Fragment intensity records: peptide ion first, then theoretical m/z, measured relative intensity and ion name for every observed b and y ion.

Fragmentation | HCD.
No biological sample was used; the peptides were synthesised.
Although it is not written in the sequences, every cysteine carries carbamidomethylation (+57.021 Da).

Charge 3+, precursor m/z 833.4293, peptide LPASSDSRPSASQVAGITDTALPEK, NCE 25
<peaks>
147.11 ... 14 (y1)
211.14 ... 29 (b2)
282.18 ... 17 (b3)
373.21 ... 100 (y3)
642.81 ... 43 (b13(2+))
658.38 ... 18 (y6)
692.35 ... 63 (b14(2+))
727.87 ... 59 (b15(2+))
756.38 ... 49 (b16(2+))
812.92 ... 23 (b17(2+))
814.41 ... 23 (b8)
874.45 ... 50 (y8)
964.51 ... 18 (y19(2+))
971.48 ... 15 (b20(2+))
1044.56 ... 61 (y10)
1063.54 ... 27 (b22(2+))
1065.54 ... 27 (y21(2+))
1109.05 ... 38 (y22(2+))
1115.59 ... 56 (y11)
1144.57 ... 43 (y23(2+))
</peaks>

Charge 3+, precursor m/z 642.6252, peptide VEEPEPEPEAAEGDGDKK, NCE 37
<peaks>
147.11 ... 21 (y1)
229.12 ... 100 (b2)
275.21 ... 30 (y2)
358.16 ... 19 (b3)
447.26 ... 24 (y4)
455.21 ... 6 (b4)
558.76 ... 57 (y11(2+))
562.28 ... 6 (y5)
584.26 ... 12 (b5)
619.30 ... 38 (y6)
671.81 ... 21 (y13(2+))
748.35 ... 26 (y7)
784.86 ... 5 (y15(2+))
819.38 ... 23 (y8)
890.42 ... 34 (y9)
1019.46 ... 12 (y10)
1116.52 ... 79 (y11)
1342.61 ... 21 (y13)
</peaks>

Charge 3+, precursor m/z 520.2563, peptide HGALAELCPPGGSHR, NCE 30
<peaks>
175.12 ... 16 (y1)
195.09 ... 3 (b2)
266.12 ... 4 (b3)
290.15 ... 3 (b6(2+))
305.66 ... 19 (y6(2+))
346.69 ... 4 (b7(2+))
354.18 ... 93 (y7(2+))
379.21 ... 5 (b4)
450.25 ... 12 (b5)
456.23 ... 3 (y4)
513.25 ... 10 (y5)
579.29 ... 63 (b6)
610.31 ... 53 (y6)
692.37 ... 47 (b7)
707.36 ... 100 (y7)
852.40 ... 24 (b8)
867.39 ... 9 (y8)
</peaks>

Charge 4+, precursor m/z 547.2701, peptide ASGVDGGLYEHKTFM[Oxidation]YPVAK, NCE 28
<peaks>
147.11 ... 9 (y1)
159.08 ... 47 (b2)
216.10 ... 6 (b3)
218.15 ... 7 (y2)
315.17 ... 9 (b4)
317.22 ... 1 (y3)
413.22 ... 1 (y10(3+))
414.27 ... 7 (y4)
436.22 ... 1 (y7(2+))
456.23 ... 2 (y11(3+))
510.59 ... 6 (y12(3+))
544.24 ... 1 (b7)
548.28 ... 8 (y13(3+))
550.79 ... 5 (y9(2+))
567.29 ... 8 (y14(3+))
577.33 ... 3 (y5)
586.30 ... 36 (y15(3+))
619.32 ... 21 (y10(2+))
624.64 ... 100 (y16(3+))
657.66 ... 25 (y17(3+))
676.67 ... 71 (y18(3+))
683.84 ... 13 (y11(2+))
705.68 ... 34 (y19(3+))
724.37 ... 4 (y6)
765.38 ... 34 (y12(2+))
821.92 ... 6 (y13(2+))
850.43 ... 11 (y14(2+))
871.44 ... 3 (y7)
878.94 ... 34 (y15(2+))
936.45 ... 74 (y16(2+))
972.49 ... 4 (y8)
985.99 ... 2 (y17(2+))
1100.58 ... 2 (y9)
</peaks>

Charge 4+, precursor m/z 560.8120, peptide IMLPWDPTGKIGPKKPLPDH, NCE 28
<peaks>
156.08 ... 27 (y1)
245.13 ... 44 (b2)
271.10 ... 1 (y2)
289.65 ... 2 (y5(2+))
353.70 ... 1 (y6(2+))
358.22 ... 5 (b3)
368.16 ... 7 (y3)
466.27 ... 1 (y8(2+))
481.24 ... 1 (y4)
494.78 ... 2 (y9(2+))
495.62 ... 12 (y14(3+))
533.97 ... 1 (y15(3+))
551.32 ... 1 (y10(2+))
578.29 ... 5 (y5)
595.99 ... 5 (y16(3+))
628.34 ... 100 (y17(3+))
641.35 ... 1 (b5)
643.88 ... 2 (y12(2+))
666.04 ... 43 (y18(3+))
694.41 ... 2 (y13(2+))
706.39 ... 1 (y6)
709.72 ... 2 (y19(3+))
742.93 ... 23 (y14(2+))
756.37 ... 1 (b6)
800.45 ... 17 (y15(2+))
893.49 ... 8 (y16(2+))
931.54 ... 1 (y8)
942.01 ... 5 (y17(2+))
988.56 ... 1 (y9)
</peaks>